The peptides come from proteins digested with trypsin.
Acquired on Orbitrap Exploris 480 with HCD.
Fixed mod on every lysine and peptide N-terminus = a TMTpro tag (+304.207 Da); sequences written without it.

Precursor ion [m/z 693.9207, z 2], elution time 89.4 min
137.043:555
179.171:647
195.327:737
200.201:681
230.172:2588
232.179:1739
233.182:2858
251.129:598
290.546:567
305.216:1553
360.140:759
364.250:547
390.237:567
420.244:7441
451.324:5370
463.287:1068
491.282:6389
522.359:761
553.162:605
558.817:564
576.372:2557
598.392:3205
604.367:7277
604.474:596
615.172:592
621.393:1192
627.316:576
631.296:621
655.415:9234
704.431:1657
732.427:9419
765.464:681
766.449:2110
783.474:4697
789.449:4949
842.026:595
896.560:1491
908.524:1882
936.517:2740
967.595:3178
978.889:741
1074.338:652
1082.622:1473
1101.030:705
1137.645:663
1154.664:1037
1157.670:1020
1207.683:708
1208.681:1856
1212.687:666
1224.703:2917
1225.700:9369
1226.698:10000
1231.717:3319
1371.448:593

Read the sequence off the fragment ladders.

The neutral mass is 1385.827 Da for the 2+ precursor at m/z 693.9207.

y series, C-terminal residue first, counted from water plus a proton (19.018):
y1 451.324: +432.306 = K(+304.21)
y2 598.392: +147.068 = F
y3 655.415: +57.023 = G
y4 783.474: +128.059 = Q
y5 896.560: +113.086 = L/I
y6 967.595: +71.035 = A
Between the last y ion and the whole peptide (MH+): 419.24 = D with the terminal +304.21

b series, N-terminal end first, starting from the mass of a proton (1.007):
b1 420.244: +419.237 = D with the terminal +304.21
b2 491.282: +71.038 = A
b3 604.367: +113.085 = L/I
b4 732.427: +128.060 = Q
b5 789.449: +57.022 = G
b6 936.517: +147.068 = F
Whole peptide (MH+, less water) minus the last b ion: 432.31 = K(+304.21)

DALQGFK is the matched peptide, and its calculated mass is 1385.816 Da. Caveat: nothing in these steps tells L from I.

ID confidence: almost certain
What each peak is: 451.324 is y1, 598.392 is y2, 655.415 is y3, 783.474 is y4, 896.560 is y5, 967.595 is y6, 420.244 is b1, 491.282 is b2, 604.367 is b3, 732.427 is b4, 789.449 is b5, 936.517 is b6, 765.464 is y4-H2O, 766.449 is y4-NH3, 463.287 is a2, 576.372 is a3, 704.431 is a4, 908.524 is a6, 305.216 is intact tag